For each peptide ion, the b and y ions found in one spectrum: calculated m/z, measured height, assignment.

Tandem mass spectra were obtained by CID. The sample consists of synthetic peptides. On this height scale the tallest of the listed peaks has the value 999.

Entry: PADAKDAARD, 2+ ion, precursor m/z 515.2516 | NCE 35
169.097 90 b2
242.132 20 b5++
284.124 430 b3
290.146 100 y2
299.645 30 b6++
338.175 40 y6++
355.161 320 b4
361.183 140 y3
370.682 70 b8++
373.693 220 y7++
431.207 539 y8++
432.220 579 y4
448.733 909 b9++
466.725 669 y9++
483.256 999 b5
547.247 819 y5
598.283 180 b6
669.320 70 b7
675.342 480 y6
740.357 120 b8
746.379 589 y7
861.406 280 y8
932.443 70 y9

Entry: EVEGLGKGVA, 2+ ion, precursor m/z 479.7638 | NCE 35
229.118 70 b2
246.145 20 y3
272.676 20 y6++
357.195 60 b7++
358.161 50 b3
365.708 50 y8++
374.240 40 y4
385.706 170 b8++
415.182 30 b4
431.261 999 y5
435.240 619 b9++
528.266 100 b5
544.345 50 y6
585.288 20 b6
601.367 200 y7
713.383 40 b7
730.409 200 y8
770.404 70 b8
869.473 120 b9

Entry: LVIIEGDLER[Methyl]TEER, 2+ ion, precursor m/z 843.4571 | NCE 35
304.162 539 y2
326.244 190 b3
433.204 30 y3
439.328 390 b4
473.751 989 y7++
531.265 140 y8++
534.252 450 y4
559.775 709 y9++
568.370 140 b5
576.835 60 b10++
624.297 110 y10++
625.392 40 b6
627.359 90 b11++
704.369 490 y5
737.381 410 y12++
740.419 490 b7
756.401 60 b13++
786.915 360 y13++
946.495 609 y7
982.546 70 b9
1061.522 160 y8
1118.544 70 y9
1152.662 120 b10
1247.586 100 y10
1253.710 70 b11
1382.753 999 b12
1473.754 70 y12
1511.795 829 b13

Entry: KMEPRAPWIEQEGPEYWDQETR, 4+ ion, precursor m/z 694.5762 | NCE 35
276.167 50 y2
321.673 10 b5++
324.651 20 y5++
405.209 60 y3
417.691 120 y6++
499.222 210 y7++
518.257 30 b13+++
533.268 130 y4
550.608 30 b14+++
555.300 60 b9++
612.270 130 y9++
619.821 30 b10++
640.781 90 y10++
642.339 100 b5
648.295 999 y5
683.850 30 b11++
710.003 150 b17+++
748.372 480 b12++
769.331 20 y12++
776.882 490 b13++
791.032 150 b19+++
796.373 20 y19+++
825.409 10 b14++
833.853 10 y13++
834.374 709 y6
867.729 220 b21+++
883.068 20 y21+++
890.395 899 y14++
971.462 729 b16++
997.437 130 y7
1064.501 80 b17++
1122.015 50 b18++
1126.480 10 y8
1223.533 10 y9

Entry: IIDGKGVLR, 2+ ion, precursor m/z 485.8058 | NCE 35
175.119 110 y1
227.175 160 b2
286.698 30 y5++
288.203 80 y2
315.208 170 y6++
342.202 140 b3
372.722 779 y7++
387.271 40 y3
398.750 10 b8++
399.224 50 b4
429.264 549 y8++
444.293 430 y4
527.319 50 b5
572.388 70 y5
584.340 20 b6
629.409 330 y6
683.409 30 b7
744.436 999 y7
796.493 50 b8
857.520 50 y8

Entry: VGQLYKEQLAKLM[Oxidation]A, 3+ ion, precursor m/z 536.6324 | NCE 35
285.156 130 b3
331.699 30 y6++
350.174 20 y3
395.728 30 y7++
398.240 110 b4
409.724 10 b7++
460.250 30 y8++
473.753 140 b8++
524.297 140 y9++
549.307 270 y5
561.303 70 b5
565.814 20 b10++
605.829 879 y10++
629.861 20 b11++
662.391 999 y6
686.403 30 b12++
689.398 30 b6
726.400 210 y12++
754.911 500 y13++
759.921 50 b13++
790.449 10 y7
818.441 30 b7
946.499 30 b8

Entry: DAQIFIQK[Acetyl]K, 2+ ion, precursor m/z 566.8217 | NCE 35
187.071 30 b2
315.130 390 b3
317.218 150 y2
409.760 30 y6++
428.214 480 b4
445.277 430 y3
473.790 330 y7++
509.308 30 y8++
558.361 629 y4
575.282 140 b5
688.366 410 b6
705.429 999 y5
816.425 70 b7
818.513 460 y6
946.572 30 y7
986.531 260 b8

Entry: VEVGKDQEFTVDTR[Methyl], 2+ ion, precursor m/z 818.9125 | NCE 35
290.182 639 y2
328.187 40 b3
405.209 100 y3
441.222 20 y7++
504.278 40 y4
505.251 20 y8++
513.303 50 b5
516.753 30 b9++
562.765 80 y9++
605.325 130 y5
616.812 80 b11++
626.812 100 y10++
628.330 150 b6
655.323 400 y11++
674.325 30 b12++
704.857 999 y12++
724.849 90 b13++
752.394 360 y6
756.389 190 b7
769.378 70 y13++
881.436 220 y7
885.431 140 b8
1009.495 230 y8
1032.500 70 b9
1124.522 769 y9
1133.547 60 b10
1232.616 110 b11
1252.617 40 y10
1309.638 120 y11
1347.643 979 b12
1408.707 50 y12
1448.690 20 b13

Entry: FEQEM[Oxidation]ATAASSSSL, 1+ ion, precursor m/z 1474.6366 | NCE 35
534.219 30 b4
622.304 30 y7
681.255 60 b5
723.352 70 y8
752.292 140 b6
794.389 70 y9
853.340 210 b7
924.377 619 b8
941.424 110 y10
995.414 999 b9
1070.467 80 y11
1082.446 549 b10
1169.478 300 b11
1198.526 170 y12
1256.510 350 b12
1327.568 20 y13
1343.542 430 b13